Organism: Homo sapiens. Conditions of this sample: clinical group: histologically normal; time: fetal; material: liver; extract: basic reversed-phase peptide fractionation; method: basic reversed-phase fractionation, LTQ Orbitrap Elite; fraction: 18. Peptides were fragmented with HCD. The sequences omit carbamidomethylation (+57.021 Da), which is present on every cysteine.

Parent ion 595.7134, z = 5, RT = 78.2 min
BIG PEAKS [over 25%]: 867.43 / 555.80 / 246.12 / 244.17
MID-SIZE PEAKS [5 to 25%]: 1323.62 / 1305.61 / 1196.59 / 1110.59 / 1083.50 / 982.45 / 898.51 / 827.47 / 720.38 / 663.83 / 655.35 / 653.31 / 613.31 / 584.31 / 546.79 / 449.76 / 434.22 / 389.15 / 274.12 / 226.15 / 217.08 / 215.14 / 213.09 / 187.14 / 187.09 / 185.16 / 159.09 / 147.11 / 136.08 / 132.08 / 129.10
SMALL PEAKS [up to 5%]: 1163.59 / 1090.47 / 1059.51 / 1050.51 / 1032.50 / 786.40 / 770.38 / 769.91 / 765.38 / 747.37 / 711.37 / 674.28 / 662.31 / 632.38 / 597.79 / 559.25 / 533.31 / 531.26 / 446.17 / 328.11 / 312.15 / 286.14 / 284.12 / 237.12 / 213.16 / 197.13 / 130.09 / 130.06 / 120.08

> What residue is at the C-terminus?
That is lysine (K).

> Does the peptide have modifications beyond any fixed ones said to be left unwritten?
No reportable modification.

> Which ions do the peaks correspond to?
y1 +K 147.11
y2 +P 244.17
y7 827.47
y8 +A 898.51
y8++ 449.76
y10 +PD 1110.59
y10++ 555.80
y11++ +D 613.31
y12++ +T 663.83
y13++ +L 720.38
y14++ +V 769.91
b2 +SW 274.12
b3 +D 389.15
b4 +G 446.17
b5 +L 559.25
b6 +D 674.28
b10 1059.51
b12 +YT 1323.62
b12++ 662.31
y1-H2O 129.10
y1-NH3 130.09
y2-H2O 226.15
y10-H2O++ 546.79
y13-H2O++ 711.37
b12-H2O 1305.61
b12-H2O++ 653.31
a2 246.12
a5 531.26
internal LV-CO 185.16
internal TL-CO 187.14
internal TL-H2O 197.13
internal DP 213.09
internal LV 213.16
internal TL 215.14
internal TD 217.08
internal PDA 284.12
internal DGL 286.14
internal DPD 328.11
internal PSRKD 584.31
Y immonium 136.08
W immonium 159.09

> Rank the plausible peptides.
SWDGLDSGKLYTLVLTDPDAPSRKDPK, probability 0.99

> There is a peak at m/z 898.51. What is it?
m/z 898.51: y8, the last 8 residues (APSRKDPK), charge 1+.

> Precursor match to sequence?
Using the theoretical m/z of 595.7089, one obtains an error of +7.5 ppm.

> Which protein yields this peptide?
Phosphatidylethanolamine-binding protein 1 (PEBP1, P30086), residues 54 to 80.

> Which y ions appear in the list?
y1, y2, y7, y8, y10, y11, y12, y13 and y14.